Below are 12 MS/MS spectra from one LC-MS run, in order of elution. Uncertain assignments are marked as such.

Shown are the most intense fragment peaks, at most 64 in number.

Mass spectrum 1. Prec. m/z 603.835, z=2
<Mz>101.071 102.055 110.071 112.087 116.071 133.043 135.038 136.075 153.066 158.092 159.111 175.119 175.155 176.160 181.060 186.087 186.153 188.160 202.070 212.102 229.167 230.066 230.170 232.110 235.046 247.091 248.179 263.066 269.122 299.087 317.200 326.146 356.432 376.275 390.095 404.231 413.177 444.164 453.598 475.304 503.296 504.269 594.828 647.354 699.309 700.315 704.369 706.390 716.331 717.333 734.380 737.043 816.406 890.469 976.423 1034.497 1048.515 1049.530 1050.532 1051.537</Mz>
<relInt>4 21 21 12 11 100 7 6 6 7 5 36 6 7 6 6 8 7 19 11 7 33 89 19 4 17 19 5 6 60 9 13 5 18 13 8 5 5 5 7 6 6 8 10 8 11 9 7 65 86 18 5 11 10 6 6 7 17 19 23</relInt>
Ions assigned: 101.071 Q immonium, 112.087 R-NH3 immonium, 158.092 y1-NH3, 175.119 y1, 230.170 whole tag, 317.200 b1, 404.231 b2, 475.304 a3, 503.296 b3, 594.828 prec-H2O++, 647.354 b5, 704.369 y7, 706.390 a6, 734.380 b6, 890.469 y9
Assignment: (+229.16)-SSVSGSLGQR, 75%
Observed mass: 1205.655 Da

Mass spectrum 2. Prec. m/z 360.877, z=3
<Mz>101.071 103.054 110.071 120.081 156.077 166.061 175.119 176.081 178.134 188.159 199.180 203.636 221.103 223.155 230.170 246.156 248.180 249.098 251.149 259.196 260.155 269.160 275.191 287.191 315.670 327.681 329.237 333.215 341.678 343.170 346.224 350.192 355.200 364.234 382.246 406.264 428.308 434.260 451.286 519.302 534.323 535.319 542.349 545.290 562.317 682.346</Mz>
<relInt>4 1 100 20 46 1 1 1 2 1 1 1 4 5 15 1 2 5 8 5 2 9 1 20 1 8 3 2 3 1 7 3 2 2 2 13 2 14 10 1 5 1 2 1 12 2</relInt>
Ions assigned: 101.071 Q immonium, 110.071 H immonium, 120.081 F immonium, 156.077 y1, 230.170 whole tag, 251.149 y2-H2O, 259.196 a1, 260.155 y4++, 269.160 y2, 287.191 b1, 315.670 y5-NH3++, 341.678 b4-NH3++, 350.192 b4++, 355.200 prec-NH3+++, 364.234 y3-H2O, 382.246 y3, 406.264 a2, 434.260 b2, 519.302 y4, 534.323 a3, 545.290 b3-NH3, 562.317 b3, 682.346 b4-NH3
Assignment: (+229.16)-GFQHLLH, 99%
Modified residues: a TMT 6/10/11-plex tag on the N-terminus | From protein: Alpha-1-antiproteinase (SERPINA1, P34955) | Observed mass: 1079.609 Da | Peptide ends: one end was not made by the enzyme

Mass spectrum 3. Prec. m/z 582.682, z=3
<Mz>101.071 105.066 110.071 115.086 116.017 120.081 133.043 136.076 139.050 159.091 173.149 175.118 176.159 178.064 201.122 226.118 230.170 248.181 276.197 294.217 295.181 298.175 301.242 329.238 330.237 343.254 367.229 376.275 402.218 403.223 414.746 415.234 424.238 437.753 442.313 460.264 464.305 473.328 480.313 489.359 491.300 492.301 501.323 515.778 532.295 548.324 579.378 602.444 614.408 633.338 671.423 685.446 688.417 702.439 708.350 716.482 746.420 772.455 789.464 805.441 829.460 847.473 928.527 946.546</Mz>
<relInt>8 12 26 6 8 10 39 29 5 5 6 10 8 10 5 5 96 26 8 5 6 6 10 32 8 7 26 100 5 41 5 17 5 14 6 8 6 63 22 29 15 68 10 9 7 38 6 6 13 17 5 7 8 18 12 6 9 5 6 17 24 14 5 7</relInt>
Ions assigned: 101.071 Q immonium, 110.071 H immonium, 230.170 whole tag, 367.229 b1, 376.275 y1, 403.223 b5++, 480.313 b2, 489.359 y2, 515.778 b7++, 579.378 b3, 602.444 y3, 716.482 y4, 805.441 b5
Assignment: (+229.16)-HLVD(-18.01)EPQNLIK(+229.16), 55%; else (+229.16)-HLVDE(-18.01)PQNLIK(+229.16), 35%
These differ only in where the modification sits.
From protein: Albumin (ALB, P02769) | Observed mass: 1745.024 Da

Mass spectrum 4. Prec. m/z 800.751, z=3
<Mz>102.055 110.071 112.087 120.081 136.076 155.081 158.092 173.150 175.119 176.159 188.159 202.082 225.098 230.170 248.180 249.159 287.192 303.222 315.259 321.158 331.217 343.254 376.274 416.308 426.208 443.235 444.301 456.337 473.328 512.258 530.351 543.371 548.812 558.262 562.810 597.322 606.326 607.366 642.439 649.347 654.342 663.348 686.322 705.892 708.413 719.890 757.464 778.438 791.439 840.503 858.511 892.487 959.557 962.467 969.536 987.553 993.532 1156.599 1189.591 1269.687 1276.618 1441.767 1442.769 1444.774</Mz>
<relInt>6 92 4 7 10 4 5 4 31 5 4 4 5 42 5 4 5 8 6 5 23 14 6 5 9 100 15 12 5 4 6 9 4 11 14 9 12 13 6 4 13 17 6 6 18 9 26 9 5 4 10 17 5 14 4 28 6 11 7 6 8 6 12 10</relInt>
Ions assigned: 102.055 E immonium, 110.071 H immonium, 112.087 R-NH3 immonium, 136.076 Y immonium, 155.081 int(GP), 158.092 y1-NH3, 175.119 y1, 202.082 int(SN), 225.098 int(HS), 230.170 whole tag, 315.259 a1, 343.254 b1, 426.208 y4-NH3, 443.235 y4, 456.337 b2, 543.371 b3, 558.262 y5, 562.810 b8++, 597.322 b9-H2O++, 606.326 b9++, 642.439 b4, 654.342 b10-H2O++, 663.348 b10++, 686.322 y6, 719.890 b11++, 757.464 b5, 840.503 b6-H2O, 858.511 b6, 959.557 a7, 962.467 y8, 969.536 b7-H2O, 987.553 b7, 1189.591 y10, 1276.618 y11
Assignment: (+229.16)-LISVDTEHSNIYLQN(+0.98)GPNR, 99%
Modified residues: a TMT 6/10/11-plex tag on the N-terminus and deamidation on N15 | From protein: ferroxidase (CP, A0A3Q1NJB1) | Observed mass: 2399.231 Da

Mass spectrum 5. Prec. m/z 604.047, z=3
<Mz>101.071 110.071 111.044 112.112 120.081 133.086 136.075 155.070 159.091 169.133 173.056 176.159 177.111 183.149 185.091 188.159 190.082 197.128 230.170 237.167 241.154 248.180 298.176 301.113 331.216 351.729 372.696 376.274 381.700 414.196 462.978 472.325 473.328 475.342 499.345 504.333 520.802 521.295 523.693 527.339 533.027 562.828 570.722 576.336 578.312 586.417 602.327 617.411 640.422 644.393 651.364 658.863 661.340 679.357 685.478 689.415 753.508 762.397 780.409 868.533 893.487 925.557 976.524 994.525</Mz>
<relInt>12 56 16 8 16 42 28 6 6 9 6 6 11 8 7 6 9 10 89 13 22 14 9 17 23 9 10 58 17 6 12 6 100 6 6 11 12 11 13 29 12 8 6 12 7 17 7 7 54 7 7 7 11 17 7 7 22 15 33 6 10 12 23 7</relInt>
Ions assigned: 101.071 Q immonium, 230.170 whole tag, 237.167 y2++, 301.113 int(N(+0.98)GQ), 331.216 b1, 376.274 y1, 414.196 int(LN(+0.98)GQ), 473.328 y2, 499.345 a3, 527.339 b3, 586.417 y3, 640.422 b4, 685.478 y4, 753.508 b5, 868.533 b6, 925.557 b7
Assignment: (+229.16)-TPVILN(+0.98)GQAVLPK(+229.16) at M+1, 90%
Modified residues: a TMT 6/10/11-plex tag on the N-terminus, deamidation on N6 and a TMT 6/10/11-plex tag on K13 | From protein: Complement factor H (CFH, Q28085) | Observed mass: 1809.119 Da (M+1 peak)

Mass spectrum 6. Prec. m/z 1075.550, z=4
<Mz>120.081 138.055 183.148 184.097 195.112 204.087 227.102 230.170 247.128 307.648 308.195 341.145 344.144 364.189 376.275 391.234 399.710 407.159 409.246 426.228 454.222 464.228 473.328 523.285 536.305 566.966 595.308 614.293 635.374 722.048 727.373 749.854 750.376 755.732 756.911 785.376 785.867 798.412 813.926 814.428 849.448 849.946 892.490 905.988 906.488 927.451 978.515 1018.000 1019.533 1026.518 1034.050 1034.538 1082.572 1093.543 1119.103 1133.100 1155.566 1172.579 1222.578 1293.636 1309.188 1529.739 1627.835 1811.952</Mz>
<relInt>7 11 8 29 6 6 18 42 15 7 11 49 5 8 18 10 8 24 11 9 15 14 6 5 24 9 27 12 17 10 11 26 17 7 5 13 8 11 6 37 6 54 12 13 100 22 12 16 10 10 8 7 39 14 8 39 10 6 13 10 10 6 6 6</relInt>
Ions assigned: 120.081 F immonium, 195.112 int(PP), 227.102 int(PE), 230.170 whole tag, 307.648 b3++, 308.195 int(LPP), 341.145 int(PEN), 344.144 int(DK(+100.02)), 364.189 b4++, 376.275 y1, 399.710 b5++, 409.246 int(PPLT), 464.228 b6++, 536.305 y2, 566.966 b11+++, 595.308 int(PPLTAD), 614.293 b3, 635.374 y3, 727.373 b4, 755.732 b16+++, 756.911 b9++, 798.412 b5, 814.428 b10++, 849.946 b11++, 906.488 b12++, 927.451 b6, 978.515 y5, 1018.000 y15++, 1019.533 b14++, 1026.518 b7, 1093.543 y6, 1133.100 b16++, 1155.566 b8, 1222.578 y7, 1627.835 b10, 1811.952 b12
Assignment: (+229.16)-SHC(+57.02)IAEVEK(+229.16)DAIPENLPPLTADFAEDK(+100.02)DVC(+57.02)K(+229.16), 90%
Modified residues: a TMT 6/10/11-plex tag on the N-terminus, carbamidomethylation on C3, a TMT 6/10/11-plex tag on K9, succinylation on K27, carbamidomethylation on C30 and a TMT 6/10/11-plex tag on K31 | From protein: Albumin (ALB, P02769) | Observed mass: 4298.171 Da

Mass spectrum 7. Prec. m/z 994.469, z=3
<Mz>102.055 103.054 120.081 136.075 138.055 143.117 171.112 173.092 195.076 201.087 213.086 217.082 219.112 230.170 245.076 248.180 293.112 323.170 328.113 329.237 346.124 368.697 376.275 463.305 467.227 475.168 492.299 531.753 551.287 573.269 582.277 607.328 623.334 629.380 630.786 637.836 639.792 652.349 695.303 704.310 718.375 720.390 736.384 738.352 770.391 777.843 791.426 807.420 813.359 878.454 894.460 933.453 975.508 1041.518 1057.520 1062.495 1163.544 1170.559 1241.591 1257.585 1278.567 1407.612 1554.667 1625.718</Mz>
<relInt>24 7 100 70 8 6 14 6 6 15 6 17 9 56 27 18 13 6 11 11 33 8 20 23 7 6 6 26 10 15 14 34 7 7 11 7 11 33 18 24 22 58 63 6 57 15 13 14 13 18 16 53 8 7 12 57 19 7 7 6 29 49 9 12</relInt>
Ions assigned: 102.055 E immonium, 120.081 F immonium, 136.075 Y immonium, 143.117 int(AV-CO), 171.112 int(AV), 173.092 int(AE-CO), 201.087 int(AE), 217.082 int(TD), 219.112 int(FA), 230.170 whole tag, 245.076 int(DE), 293.112 int(YE), 328.113 int(ETD-H2O), 329.237 b1, 346.124 int(ETD), 368.697 y4++, 376.275 y1, 463.305 y2, 475.168 int(ETDE), 492.299 b2, 607.328 b3, 623.334 y3, 718.375 y4-H2O, 736.384 y4, 770.391 b4, 807.420 y5, 894.460 y6, 933.453 b5, 1057.520 y7, 1062.495 b6, 1163.544 b7, 1257.585 y9, 1278.567 b8, 1407.612 b9, 1554.667 b10, 1625.718 b11
Assignment: (+229.16)-VYDYYETDEFAVAEYSAP(+15.99)C(+57.02)SK(+229.16), 70%
Observed mass: 2980.385 Da

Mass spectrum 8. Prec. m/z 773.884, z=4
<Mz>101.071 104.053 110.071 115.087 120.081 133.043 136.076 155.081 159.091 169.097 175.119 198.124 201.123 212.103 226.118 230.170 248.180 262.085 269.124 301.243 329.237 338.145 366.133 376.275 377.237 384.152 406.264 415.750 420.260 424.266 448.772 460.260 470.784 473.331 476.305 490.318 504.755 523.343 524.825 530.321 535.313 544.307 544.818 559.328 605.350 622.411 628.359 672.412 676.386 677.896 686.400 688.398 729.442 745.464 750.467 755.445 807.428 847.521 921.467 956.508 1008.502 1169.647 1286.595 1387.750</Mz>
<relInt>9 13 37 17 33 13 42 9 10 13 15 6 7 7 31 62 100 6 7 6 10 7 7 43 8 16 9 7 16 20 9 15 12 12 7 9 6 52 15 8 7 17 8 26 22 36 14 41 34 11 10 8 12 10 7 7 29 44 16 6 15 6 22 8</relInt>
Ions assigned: 101.071 Q immonium, 104.053 M immonium, 120.081 F immonium, 133.043 C(cam) immonium, 136.076 Y immonium, 230.170 whole tag, 301.243 a1, 329.237 b1, 376.275 y1, 415.750 y5-NH3++, 424.266 y5++, 476.305 b2, 523.343 y2, 605.350 b3, 622.411 y3, 676.386 b4, 750.467 y4, 807.428 b5, 847.521 y5, 921.467 b6, 1008.502 b7, 1286.595 b9
Assignment: (+229.16)-VFEAMNSYDLGC(+57.02)GP(+15.99)GGGDTAPQVFK(+229.16) at M+1, 90%
Modified residues: a TMT 6/10/11-plex tag on the N-terminus, carbamidomethylation on C12, oxidation on P14 and a TMT 6/10/11-plex tag on K25 | Observed mass: 3091.507 Da (M+1 peak)

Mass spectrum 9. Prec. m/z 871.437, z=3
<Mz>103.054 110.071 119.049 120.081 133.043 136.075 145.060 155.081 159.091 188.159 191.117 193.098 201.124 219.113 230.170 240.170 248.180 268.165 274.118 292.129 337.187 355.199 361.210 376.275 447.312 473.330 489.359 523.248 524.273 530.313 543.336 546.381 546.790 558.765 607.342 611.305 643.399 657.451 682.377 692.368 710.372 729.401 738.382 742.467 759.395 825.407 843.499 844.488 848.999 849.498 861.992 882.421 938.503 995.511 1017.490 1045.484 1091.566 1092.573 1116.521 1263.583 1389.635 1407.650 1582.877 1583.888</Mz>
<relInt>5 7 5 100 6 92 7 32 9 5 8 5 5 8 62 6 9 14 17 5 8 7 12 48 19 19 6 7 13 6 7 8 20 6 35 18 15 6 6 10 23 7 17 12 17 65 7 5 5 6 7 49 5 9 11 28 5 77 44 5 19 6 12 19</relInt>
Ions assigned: 120.081 F immonium, 133.043 C(cam) immonium, 136.075 Y immonium, 145.060 int(GS), 155.081 int(PG), 191.117 int(AF-CO), 201.124 int(SL), 219.113 int(AF), 230.170 whole tag, 268.165 int(LPG), 292.129 int(GYA), 355.199 int(GSLP), 361.210 b1, 376.275 y1, 447.312 y2, 524.273 b2, 546.790 y8++, 607.342 y3, 611.305 b3, 682.377 a4, 692.368 b4-H2O, 710.372 b4, 738.382 y4, 825.407 b5, 882.421 b6, 938.503 y6, 995.511 y7, 1017.490 a7, 1045.484 b7, 1092.573 y8, 1116.521 b8, 1263.583 b9, 1389.635 b11-H2O, 1407.650 b11
Assignment: (+229.16)-MYSVN(+0.98)GYAFGSLPGLSMC(+57.02)AK(+229.16), 95%
Modified residues: a TMT 6/10/11-plex tag on the N-terminus, deamidation on N5, carbamidomethylation on C18 and a TMT 6/10/11-plex tag on K20 | From protein: ferroxidase (CP, A0A3Q1NJB1) | Observed mass: 2611.289 Da

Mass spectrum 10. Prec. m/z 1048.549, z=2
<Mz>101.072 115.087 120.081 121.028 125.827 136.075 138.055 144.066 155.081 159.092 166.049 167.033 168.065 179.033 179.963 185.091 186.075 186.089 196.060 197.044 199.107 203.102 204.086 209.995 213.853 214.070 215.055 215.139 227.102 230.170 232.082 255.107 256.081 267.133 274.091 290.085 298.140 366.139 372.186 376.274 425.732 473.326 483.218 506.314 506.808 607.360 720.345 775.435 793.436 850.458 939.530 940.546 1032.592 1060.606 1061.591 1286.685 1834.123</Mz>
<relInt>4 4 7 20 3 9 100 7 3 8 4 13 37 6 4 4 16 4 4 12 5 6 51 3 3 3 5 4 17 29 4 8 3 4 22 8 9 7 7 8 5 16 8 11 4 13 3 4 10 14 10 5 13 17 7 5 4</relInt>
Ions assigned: 101.072 Q immonium, 120.081 F immonium, 136.075 Y immonium, 159.092 W immonium, 230.170 whole tag, 267.133 y2, 506.314 b2, 607.360 b3, 775.435 b4-H2O, 793.436 b4, 850.458 b5, 1060.606 b7, 1286.685 b9
Assignment: (+229.16)-YLTWGPLPEAGQSVTTF, 90%
Modified residues: a TMT 6/10/11-plex tag on the N-terminus | Observed mass: 2095.083 Da | Peptide ends: one end was not made by the enzyme

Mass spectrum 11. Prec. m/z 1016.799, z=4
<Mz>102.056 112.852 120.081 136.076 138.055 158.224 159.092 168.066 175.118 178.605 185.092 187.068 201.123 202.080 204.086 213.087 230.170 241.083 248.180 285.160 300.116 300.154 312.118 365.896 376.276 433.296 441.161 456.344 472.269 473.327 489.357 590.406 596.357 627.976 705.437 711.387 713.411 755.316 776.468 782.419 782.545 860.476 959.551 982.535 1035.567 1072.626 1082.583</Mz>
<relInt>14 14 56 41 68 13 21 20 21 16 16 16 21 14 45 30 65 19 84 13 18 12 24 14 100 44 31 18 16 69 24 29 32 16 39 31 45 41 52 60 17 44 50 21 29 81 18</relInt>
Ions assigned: 102.056 E immonium, 120.081 F immonium, 159.092 W immonium, 230.170 whole tag, 300.116 int(PDS), 376.276 y1, 472.269 b2, 489.357 y2, 590.406 y3, 705.437 y4, 713.411 b4, 776.468 y5, 860.476 b5, 959.551 b6, 1035.567 y7, 1072.626 b7
Assignment: (+229.16)-NQLQFVLPDSLTTWEIQGVGISNSGIC(+57.02)VADTLK(+229.16) at M+2, 85%
Modified residues: a TMT 6/10/11-plex tag on the N-terminus, carbamidomethylation on C27 and a TMT 6/10/11-plex tag on K33 | From protein: Complement component 5 (C5, A0A0F6QMJ3) | Observed mass: 4063.167 Da (M+2 peak)

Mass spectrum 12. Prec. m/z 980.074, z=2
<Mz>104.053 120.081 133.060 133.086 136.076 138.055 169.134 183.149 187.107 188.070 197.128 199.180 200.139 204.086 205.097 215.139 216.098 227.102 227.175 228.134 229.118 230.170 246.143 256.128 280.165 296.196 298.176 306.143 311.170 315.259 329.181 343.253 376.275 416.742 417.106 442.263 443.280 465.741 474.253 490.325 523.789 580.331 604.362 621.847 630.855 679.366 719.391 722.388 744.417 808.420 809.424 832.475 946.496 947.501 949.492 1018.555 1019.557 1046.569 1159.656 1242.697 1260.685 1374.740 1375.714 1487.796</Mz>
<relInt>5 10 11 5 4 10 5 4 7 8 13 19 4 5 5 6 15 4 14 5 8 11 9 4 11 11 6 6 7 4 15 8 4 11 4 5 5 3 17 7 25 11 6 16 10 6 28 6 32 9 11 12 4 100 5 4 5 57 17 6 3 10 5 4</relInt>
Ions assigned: 120.081 F immonium, 133.060 y1, 197.128 int(LT-H2O), 199.180 int(LI-CO), 215.139 int(LT), 216.098 int(TN), 227.175 int(LI), 228.134 y2-H2O, 229.118 y2-NH3, 230.170 whole tag, 246.143 y2, 311.170 int(LTN-H2O), 315.259 a1, 329.181 int(LTN), 343.253 b1, 442.263 int(LTNL), 490.325 b2, 604.362 b3, 719.391 b4, 832.475 b5, 947.501 b6, 1046.569 b7, 1159.656 b8, 1242.697 b9-H2O, 1374.740 b10
Assignment: (+229.16)-LFNDLDVLTNLILLN, 99%
Modified residues: a TMT 6/10/11-plex tag on the N-terminus | From protein: Serpin A3-7 (SERPINA3-7, A2I7N3) | Observed mass: 1958.133 Da | Peptide ends: one end was not made by the enzyme

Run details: The sample material stems from Bos taurus. The study asks how the plasma proteome of dairy cows changes during the transition from late pregnancy to early lactation, and whether it differs between over-conditioned (high body condition score) and normal cows. Plasma from 5 cows per group at days -49, +7 and +21 relative to calving was measured by TMT 10plex quantitative proteomics, with a pooled internal standard in each plex. Experimental condition: strain: Holstein; material: blood plasma. Digestion enzyme: trypsin. Instrument used: Q Exactive Plus.